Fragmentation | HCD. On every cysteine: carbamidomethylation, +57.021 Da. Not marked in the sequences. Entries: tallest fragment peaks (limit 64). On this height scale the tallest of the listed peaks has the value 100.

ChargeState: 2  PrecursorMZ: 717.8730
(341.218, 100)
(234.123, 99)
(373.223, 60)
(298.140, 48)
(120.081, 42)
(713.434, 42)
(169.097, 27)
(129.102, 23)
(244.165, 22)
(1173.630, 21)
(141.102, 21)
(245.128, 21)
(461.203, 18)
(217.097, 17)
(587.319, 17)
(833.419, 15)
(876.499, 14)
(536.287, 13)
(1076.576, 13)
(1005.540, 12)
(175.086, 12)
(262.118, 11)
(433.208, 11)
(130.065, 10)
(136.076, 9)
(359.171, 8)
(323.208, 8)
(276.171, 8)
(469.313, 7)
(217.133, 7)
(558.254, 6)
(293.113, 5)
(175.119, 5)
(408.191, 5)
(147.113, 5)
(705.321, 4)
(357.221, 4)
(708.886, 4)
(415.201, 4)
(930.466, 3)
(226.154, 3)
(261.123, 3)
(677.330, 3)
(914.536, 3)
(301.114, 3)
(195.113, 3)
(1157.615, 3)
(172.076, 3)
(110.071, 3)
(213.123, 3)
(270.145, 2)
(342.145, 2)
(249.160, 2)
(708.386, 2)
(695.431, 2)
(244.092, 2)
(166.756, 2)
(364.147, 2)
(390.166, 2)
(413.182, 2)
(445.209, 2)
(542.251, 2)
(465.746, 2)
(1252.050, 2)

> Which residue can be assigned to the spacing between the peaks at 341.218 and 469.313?
Here the gap is 128.095, a match for lysine (K) with its residue mass of 128.095.

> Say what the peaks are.
120.081: immonium F
129.102: y1-H2O
136.076: immonium Y
141.102: internal PA-CO
147.113: y1
169.097: internal PA
195.113: internal PP
217.133: internal FP-CO
226.154: y2-H2O
234.123: a2
244.165: y2
245.128: internal FP
261.123: internal YP
262.118: b2
276.171: internal FK
293.113: internal EY
298.140: internal PAE
323.208: y3-H2O
341.218: y3
342.145: b3-NH3
357.221: y6^2
359.171: b3
364.147: internal AEY
373.223: internal PFK
390.166: internal EYP
408.191: internal YPF
413.182: b4-NH3
445.209: internal FPAE
461.203: internal PAEY
469.313: y4
536.287: internal YPFK
558.254: internal PAEYP
587.319: y10^2
705.321: internal PAEYPF
713.434: y6
876.499: y7
1005.540: y8
1076.576: y9
1173.630: y10

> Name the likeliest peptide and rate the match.
NFPAEYPFKPPK - near certain, 99%

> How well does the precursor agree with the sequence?
The m/z should be 717.8744 in theory, so the error is -2.0 ppm.

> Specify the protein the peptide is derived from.
Ubiquitin-conjugating enzyme E2 L3 (UBE2L3, P68036), residues 56 to 67.